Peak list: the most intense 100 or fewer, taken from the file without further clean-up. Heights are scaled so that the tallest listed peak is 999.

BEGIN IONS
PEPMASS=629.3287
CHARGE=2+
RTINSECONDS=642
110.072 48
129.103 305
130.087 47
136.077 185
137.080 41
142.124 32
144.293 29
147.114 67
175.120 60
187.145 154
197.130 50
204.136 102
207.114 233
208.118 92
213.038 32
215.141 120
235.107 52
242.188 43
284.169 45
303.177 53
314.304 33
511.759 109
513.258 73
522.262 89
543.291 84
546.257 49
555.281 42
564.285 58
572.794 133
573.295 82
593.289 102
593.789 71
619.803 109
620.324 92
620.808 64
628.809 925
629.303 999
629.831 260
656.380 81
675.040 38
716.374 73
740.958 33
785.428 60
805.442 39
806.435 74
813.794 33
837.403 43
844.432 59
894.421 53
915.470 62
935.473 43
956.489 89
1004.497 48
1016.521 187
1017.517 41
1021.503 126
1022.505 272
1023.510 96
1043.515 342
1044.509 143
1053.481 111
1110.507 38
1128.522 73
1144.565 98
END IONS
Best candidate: ITSGNELTSAHK
ID confidence: firm
Modified residues: none
Cleavages seen: 8 of 11
Protein match: Peptidase (C3Y92_13140, A0A4P6I2Q2)
Location: 21-32
Precursor neutral mass: 1256.643 Da
Residues whose order the peaks leave open: G4-N5, T8-A10
Assignments: 110.07 -> immonium H; 129.10 -> y1-H2O; 130.09 -> y1-NH3; 147.11 -> y1; 187.15 -> a2; 197.13 -> b2-H2O; 215.14 -> b2; 284.17 -> y2; 513.26 -> y10-H2O^2; 522.26 -> y10^2; 543.29 -> y5; 564.29 -> y11-NH3^2; 572.79 -> y11^2; 573.30 -> y11^2+i; 620.32 -> precursor-H2O^2; 656.38 -> y6; 785.43 -> y7; 956.49 -> y9; 1043.52 -> y10; 1044.51 -> y10+i; 1144.57 -> y11

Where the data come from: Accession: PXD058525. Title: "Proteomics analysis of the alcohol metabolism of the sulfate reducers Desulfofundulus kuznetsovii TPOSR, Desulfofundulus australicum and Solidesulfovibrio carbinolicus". Experimental condition: material: cells; genotype: wild type; treatment: electron donor: methanol; dose: 20 mM; medium: sulfate basal medium with cobalt and vitamin B12; time: mid-exponential phase. Proteolytic enzyme: trypsin. Instrument: Orbitrap Exploris 480 (fragmentation by HCD).